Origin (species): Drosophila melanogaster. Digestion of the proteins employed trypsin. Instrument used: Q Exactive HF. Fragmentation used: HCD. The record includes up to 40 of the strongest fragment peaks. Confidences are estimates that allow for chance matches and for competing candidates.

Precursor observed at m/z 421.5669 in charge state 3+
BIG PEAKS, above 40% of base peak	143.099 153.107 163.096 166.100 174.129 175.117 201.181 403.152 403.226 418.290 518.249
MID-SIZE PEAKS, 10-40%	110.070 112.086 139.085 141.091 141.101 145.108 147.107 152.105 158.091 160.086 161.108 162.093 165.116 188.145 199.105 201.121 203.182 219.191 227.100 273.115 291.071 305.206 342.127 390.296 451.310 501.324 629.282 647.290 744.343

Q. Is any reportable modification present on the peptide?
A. Yes - an iTRAQ 8-plex tag on the N-terminus.

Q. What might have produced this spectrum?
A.
  (+304.21)-LTPEDIDR (prob. 0.99)

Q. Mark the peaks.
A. 175.117 y1; 418.290 b1; 403.226 y3; 518.249 y4; 647.290 y5; 744.343 y6; 305.206 cleaved tag; 342.127 internal PED; 390.296 a1; 273.115 y2-NH3; 158.091 y1-NH3; 112.086 imm. R-NH3; 501.324 b2-H2O; 629.282 y5-H2O

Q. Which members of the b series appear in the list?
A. b1.